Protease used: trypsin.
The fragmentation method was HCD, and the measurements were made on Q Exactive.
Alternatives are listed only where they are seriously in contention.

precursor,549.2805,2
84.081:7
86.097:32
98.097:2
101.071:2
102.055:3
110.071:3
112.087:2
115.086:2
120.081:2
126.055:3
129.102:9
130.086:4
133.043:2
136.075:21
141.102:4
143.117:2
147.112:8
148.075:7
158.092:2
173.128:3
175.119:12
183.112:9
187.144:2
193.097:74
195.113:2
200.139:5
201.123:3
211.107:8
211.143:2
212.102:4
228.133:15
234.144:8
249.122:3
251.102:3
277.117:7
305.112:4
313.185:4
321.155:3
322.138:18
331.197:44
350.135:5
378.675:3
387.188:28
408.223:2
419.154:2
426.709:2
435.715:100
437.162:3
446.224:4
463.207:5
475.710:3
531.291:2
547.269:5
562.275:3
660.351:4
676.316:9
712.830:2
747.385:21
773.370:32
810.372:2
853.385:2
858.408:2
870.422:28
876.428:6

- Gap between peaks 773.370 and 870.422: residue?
  Gap of 97.052 observed, consistent with residue mass 97.053 for proline (P).

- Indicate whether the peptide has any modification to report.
  Yes, this peptide has carbamidomethylation on C7.

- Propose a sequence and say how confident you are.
  1. LNPPNVC(cam)QR (almost certain)

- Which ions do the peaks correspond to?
  86.097 imm(L/I) | 101.071 imm(Q) | 112.087 imm(R-NH3) | 133.043 imm(C(cam)) | 158.092 y1-NH3 | 175.119 y1 | 195.113 PP internal | 200.139 a2 | 211.107 b2-NH3 | 212.102 NP internal | 228.133 b2 | 378.675 y6-NH3 2+ | 387.188 y6 2+ | 408.223 PPNV internal | 435.715 y7 2+ | 463.207 y3 | 562.275 y4 | 676.316 y5 | 773.370 y6 | 870.422 y7

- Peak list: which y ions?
  y1, y3, y4, y5, y6 and y7.

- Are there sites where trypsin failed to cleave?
  It has none.